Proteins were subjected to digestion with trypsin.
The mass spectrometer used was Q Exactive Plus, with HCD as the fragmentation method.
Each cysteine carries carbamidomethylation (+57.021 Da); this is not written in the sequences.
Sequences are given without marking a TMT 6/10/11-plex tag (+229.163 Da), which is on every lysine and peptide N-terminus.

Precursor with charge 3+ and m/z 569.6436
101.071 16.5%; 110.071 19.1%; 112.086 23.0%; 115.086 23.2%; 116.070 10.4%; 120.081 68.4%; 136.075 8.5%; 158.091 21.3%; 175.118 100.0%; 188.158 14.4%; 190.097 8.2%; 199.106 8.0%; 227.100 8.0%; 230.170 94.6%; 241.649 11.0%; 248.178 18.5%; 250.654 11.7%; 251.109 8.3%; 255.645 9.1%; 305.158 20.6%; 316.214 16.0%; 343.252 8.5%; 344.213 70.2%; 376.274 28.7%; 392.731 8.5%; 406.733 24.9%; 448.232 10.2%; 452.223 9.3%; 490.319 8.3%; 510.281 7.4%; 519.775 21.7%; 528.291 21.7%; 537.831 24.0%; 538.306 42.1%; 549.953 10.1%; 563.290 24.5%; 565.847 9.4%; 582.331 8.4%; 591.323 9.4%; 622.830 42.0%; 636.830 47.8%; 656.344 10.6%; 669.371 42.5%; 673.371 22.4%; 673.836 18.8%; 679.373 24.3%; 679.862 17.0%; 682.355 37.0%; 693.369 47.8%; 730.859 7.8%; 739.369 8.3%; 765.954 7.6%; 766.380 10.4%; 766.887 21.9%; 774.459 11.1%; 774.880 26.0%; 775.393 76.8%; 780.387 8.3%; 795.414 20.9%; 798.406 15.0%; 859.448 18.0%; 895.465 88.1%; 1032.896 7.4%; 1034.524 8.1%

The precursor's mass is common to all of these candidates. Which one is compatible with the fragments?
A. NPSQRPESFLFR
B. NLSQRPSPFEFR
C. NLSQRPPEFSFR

Option A, NPSQRPESFLFR.

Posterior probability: 99%
Fragment assignments:
  175.118 y(1)+
  582.331 y(4)+
  669.371 y(5)+
  798.406 y(6)+
  895.465 y(7)+
  448.232 y(7)++
  682.355 y(11)++
  344.213 b(1)+
  528.291 b(3)+
  656.344 b(4)+
  406.733 b(5)++
  519.775 b(7)++
  563.290 b(8)++
  636.830 b(9)++
  693.369 b(10)++
  766.887 b(11)++
  158.091 y(1)-NH3+
  305.158 y(2)-NH3+
  780.387 y(6)-H2O+
  1034.524 y(8)-NH3+
  673.836 y(11)-NH3++
  510.281 b(3)-H2O+
  795.414 b(5)-NH3+
  316.214 a(1)+
  199.106 int(PE-CO)
  227.100 int(PE)
  101.071 Imm-Q
  112.086 Imm-R-NH3
  120.081 Imm-F
  230.170 cleaved tag